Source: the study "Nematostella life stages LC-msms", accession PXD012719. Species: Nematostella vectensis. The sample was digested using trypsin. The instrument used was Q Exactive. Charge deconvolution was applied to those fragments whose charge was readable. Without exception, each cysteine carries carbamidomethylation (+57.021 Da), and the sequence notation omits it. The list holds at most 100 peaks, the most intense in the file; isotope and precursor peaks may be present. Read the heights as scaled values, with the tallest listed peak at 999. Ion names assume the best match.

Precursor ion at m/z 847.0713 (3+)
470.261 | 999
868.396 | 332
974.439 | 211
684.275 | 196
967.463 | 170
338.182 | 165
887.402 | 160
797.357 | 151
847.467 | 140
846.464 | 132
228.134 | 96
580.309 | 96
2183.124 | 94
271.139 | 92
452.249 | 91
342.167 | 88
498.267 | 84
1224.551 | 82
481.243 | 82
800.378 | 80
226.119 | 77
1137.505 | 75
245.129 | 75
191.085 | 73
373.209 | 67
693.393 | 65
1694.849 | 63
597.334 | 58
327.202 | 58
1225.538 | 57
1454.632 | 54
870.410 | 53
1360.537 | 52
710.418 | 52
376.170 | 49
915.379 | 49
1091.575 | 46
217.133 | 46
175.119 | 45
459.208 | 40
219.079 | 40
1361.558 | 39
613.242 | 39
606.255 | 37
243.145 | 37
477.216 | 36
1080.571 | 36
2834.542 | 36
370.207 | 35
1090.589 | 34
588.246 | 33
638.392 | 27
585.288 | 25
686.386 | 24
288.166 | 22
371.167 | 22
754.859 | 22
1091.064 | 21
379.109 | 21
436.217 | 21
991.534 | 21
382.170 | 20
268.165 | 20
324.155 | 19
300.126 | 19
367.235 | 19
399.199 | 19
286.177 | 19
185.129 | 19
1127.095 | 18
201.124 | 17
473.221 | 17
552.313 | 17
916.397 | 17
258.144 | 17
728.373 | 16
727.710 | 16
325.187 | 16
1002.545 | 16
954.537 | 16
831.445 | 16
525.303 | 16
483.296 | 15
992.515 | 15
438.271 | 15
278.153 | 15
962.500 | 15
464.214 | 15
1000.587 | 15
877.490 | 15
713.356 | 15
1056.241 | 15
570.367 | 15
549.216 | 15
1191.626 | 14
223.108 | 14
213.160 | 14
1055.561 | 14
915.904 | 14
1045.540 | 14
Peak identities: y3 +PEK 373.209; y4 +P 470.261; y5 +D 585.288; y6 +Q 713.356; y7 +S 800.378; y8 +S 887.402; y9 +S 974.439; y10 +Y 1137.505; y11 +S 1224.551; y13 +TE 1454.632; b3 +GNV 271.139; b4 +Q 399.199; b5 +V 498.267; b6 +V 597.334; b7 +L 710.418; b9 +PF 954.537; y2-H2O 258.144; y4-H2O 452.249; b4-NH3 382.170; b5-NH3 481.243; b6-NH3 580.309; b7-NH3 693.393; a3 243.145; internal VL 213.160; internal PF-CO 217.133; internal VQ 228.134; internal PF 245.129; internal PPE 324.155; internal VQV 327.202; internal PFM 376.170; internal PFMT 477.216; internal PFMTE 606.255
First choice: GNVQVVLPFMTESYSSSQDPPEK, 99%
Modified residues: none
Precursor mass error: -1.1 ppm
Explained intensity: 49%
Protein match: E1 ubiquitin-activating enzyme (NEMVEDRAFT_v1g129964, A7SSG6)
Location: 555-577
Taxon: Nematostella vectensis
Measured neutral mass: 2538.192 Da